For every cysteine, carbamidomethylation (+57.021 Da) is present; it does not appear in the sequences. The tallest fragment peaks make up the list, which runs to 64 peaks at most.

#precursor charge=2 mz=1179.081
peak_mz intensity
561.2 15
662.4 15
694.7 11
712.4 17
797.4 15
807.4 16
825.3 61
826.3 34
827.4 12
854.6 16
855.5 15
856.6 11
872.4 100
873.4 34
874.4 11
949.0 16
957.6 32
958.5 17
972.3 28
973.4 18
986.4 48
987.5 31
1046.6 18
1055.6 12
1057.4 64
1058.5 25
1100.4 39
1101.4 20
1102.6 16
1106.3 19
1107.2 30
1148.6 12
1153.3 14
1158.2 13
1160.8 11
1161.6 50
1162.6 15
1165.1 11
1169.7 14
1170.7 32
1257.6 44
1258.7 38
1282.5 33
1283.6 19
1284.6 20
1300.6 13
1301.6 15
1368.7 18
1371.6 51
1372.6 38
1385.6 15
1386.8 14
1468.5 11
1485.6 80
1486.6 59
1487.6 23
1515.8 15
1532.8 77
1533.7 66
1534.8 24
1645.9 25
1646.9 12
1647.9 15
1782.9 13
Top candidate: SGPSDMHIFQSIANPLTNQATK, 0.99
Mods: none
Molecular formula: C101H161N29O34S
Calculated mass: 2356.1481 Da
Explained intensity: 73%
Bonds covered: 14 of 21
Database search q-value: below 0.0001
Organism: Magallana gigas
Measured neutral mass: 2356.147 Da
Ion assignments:
- 561.2: y5
- 662.4: y6
- 872.4: y8
- 986.4: y9
- 1057.4: y10
- 1170.7: y11
- 1257.6: y12
- 1385.6: y13
- 1532.8: y14
- 1645.9: y15
- 1782.9: y16
- 957.6: y17++
- 1107.2: y20++
- 825.3: b8
- 972.3: b9
- 1100.4: b10
- 1300.6: b12
- 1371.6: b13
- 1485.6: b14
- 1055.6: b20++
- 1515.8: y14-NH3
- 807.4: b8-H2O
- 1282.5: b12-H2O
- 1468.5: b14-NH3
- 797.4: a8
- 826.3: b8 13C
- 873.4: y8 13C
- 973.4: b9 13C
- 987.5: y9 13C
- 1101.4: b10 13C
- 1258.7: y12 13C
- 1283.6: b12-H2O 13C
- 1372.6: b13 13C
- 1386.8: y13 13C
- 1486.6: b14 13C
- 1533.7: y14 13C
- 1646.9: y15 13C

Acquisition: Organism: Magallana gigas. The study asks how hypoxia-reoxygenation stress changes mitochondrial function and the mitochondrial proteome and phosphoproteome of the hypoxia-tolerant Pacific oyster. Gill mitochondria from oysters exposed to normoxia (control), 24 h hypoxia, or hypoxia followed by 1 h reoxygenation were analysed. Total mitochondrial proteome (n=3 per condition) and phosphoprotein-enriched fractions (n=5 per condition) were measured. Digestion: trypsin. MS2 resolution: low (0.5 m/z tolerance).